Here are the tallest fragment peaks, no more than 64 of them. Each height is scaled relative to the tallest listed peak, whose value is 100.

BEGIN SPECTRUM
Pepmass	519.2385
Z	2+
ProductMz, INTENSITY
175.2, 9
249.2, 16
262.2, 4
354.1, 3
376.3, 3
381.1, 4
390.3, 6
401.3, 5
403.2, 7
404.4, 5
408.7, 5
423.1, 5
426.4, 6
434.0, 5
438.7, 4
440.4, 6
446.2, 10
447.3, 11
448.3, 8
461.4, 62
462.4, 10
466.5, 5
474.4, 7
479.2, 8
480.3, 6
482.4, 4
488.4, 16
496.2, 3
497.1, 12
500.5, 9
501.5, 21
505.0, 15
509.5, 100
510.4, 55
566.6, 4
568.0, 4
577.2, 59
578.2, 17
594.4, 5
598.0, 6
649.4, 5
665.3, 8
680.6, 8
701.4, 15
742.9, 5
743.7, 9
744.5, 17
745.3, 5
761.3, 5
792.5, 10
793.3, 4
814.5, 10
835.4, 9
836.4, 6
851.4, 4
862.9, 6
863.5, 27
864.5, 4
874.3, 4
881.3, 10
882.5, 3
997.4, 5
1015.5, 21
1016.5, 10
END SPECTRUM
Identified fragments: 175.2 = y1+, 390.3 = y4+, 461.4 = y5+, 761.3 = y7+, 440.4 = b3+, 577.2 = b4+, 792.5 = b7+, 863.5 = b8+, 249.2 = a2+, 835.4 = a8+, 462.4 = y5+ iso1, 578.2 = b4+ iso1, 864.5 = b8+ iso1
Likeliest peptide: YLYDASGAR + a sodium ion in place of a proton (+21.982 Da) (site open)
Estimated probability: 90%
Organism: Serendipita vermifera

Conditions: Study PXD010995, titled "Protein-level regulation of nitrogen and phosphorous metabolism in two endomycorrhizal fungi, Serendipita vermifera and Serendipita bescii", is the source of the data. The material is from Serendipita vermifera MAFF 305830. Experimental condition: method: 2D LC-MS/MS, LTQ Orbitrap. Proteolysis was carried out with trypsin. Expect fragment mass errors of up to 0.5 m/z.